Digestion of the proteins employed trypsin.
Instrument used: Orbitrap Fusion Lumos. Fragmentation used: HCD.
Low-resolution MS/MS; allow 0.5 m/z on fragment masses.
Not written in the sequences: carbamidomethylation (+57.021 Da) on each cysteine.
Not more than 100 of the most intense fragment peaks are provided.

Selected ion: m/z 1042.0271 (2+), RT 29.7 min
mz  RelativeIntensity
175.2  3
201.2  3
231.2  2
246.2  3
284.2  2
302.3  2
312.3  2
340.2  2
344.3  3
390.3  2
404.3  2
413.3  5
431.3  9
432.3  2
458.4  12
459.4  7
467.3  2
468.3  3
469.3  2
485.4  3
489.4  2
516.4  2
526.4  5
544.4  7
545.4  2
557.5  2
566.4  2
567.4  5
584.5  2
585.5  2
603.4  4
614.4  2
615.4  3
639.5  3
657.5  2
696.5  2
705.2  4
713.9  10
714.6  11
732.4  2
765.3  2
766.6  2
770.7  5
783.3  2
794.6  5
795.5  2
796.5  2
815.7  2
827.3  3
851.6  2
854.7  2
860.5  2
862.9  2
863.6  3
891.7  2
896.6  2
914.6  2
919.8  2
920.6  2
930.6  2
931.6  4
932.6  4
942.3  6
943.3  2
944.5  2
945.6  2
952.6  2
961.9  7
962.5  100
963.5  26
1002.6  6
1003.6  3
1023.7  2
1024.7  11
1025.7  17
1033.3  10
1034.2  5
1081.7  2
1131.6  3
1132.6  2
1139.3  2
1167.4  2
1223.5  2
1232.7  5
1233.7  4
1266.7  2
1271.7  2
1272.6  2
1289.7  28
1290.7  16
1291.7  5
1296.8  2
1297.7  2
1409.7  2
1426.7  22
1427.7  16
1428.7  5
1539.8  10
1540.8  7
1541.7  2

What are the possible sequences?
TVTEIIHGTEAAQEAQSAAR
Assignment confidence: 0.99

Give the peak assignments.
175.2 y1 | 201.2 b2 | 246.2 y2 | 284.2 b3-H2O | 302.3 b3 | 404.3 y4 | 413.3 b4-H2O | 431.3 b4 | 432.3 b4 13C | 516.4 a5 | 526.4 b5-H2O | 544.4 b5 | 545.4 b5 13C | 566.4 y11²⁺ | 585.5 y6-H2O | 603.4 y6 | 639.5 b6-H2O | 657.5 b6 | 713.9 y14²⁺ | 732.4 y7 | 766.6 a7 | 794.6 b7 | 795.5 b7 13C | 851.6 b8 | 860.5 y8 | 931.6 y9 | 952.6 b9 | 1002.6 y10 | 1003.6 y10 13C | 1033.3 precursor-H2O²⁺ | 1131.6 y11 | 1132.6 y11 13C | 1232.7 y12 | 1233.7 y12 13C | 1271.7 y13-H2O | 1289.7 y13 | 1290.7 y13 13C | 1426.7 y14 | 1427.7 y14 13C | 1539.8 y15 | 1540.8 y15 13C

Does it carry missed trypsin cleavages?
Zero missed sites.